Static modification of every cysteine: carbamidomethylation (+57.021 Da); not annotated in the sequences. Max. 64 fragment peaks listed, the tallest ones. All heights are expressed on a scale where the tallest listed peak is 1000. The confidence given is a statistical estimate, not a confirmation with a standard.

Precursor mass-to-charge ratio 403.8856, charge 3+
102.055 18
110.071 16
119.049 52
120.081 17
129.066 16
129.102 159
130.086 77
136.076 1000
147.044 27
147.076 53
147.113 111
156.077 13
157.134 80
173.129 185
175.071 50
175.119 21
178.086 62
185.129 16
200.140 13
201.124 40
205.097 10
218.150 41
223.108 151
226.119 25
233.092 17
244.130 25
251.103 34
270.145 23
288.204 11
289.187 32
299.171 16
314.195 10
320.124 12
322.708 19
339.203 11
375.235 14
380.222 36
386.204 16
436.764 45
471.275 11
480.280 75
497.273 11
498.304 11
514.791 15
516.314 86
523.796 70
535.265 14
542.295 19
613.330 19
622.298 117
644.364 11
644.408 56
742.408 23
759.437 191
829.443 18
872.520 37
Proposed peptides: {"YSSIDKLNAAK": 0.99}
PTMs: none
Chemical formula: C53H88N14O18
Calculated monoisotopic mass: 1208.6401 Da
Backbone bonds with an ion: 9 of 10
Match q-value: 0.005
Source protein: Hemopexin (Hpx, Q91X72)
Organism: Mus musculus
Observed mass: 1208.635 Da
Residues whose order the peaks leave open: L7-N8
Fragment annotation:
129.102	y1-H2O
130.086	y1-NH3
136.076	imm(Y)
147.076	internal SS-CO
147.113	y1
175.071	internal SS
200.140	y2-H2O
201.124	y2-NH3
218.150	y2
223.108	a2
233.092	b2-H2O
244.130	internal DK
251.103	b2
289.187	y3
299.171	internal LNA
314.195	y6-NH3 2+
320.124	b3-H2O
322.708	y6 2+
380.222	y7 2+
386.204	y4-NH3
436.764	y8 2+
471.275	y9-H2O 2+
480.280	y9 2+
514.791	y10-H2O 2+
516.314	y5
523.796	y10 2+
644.408	y6
742.408	y7-NH3
759.437	y7
872.520	y8

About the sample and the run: Sample source (organism): Mus musculus. The sample: material: blood plasma. Cleaved with trypsin. Fragmentation technique: HCD.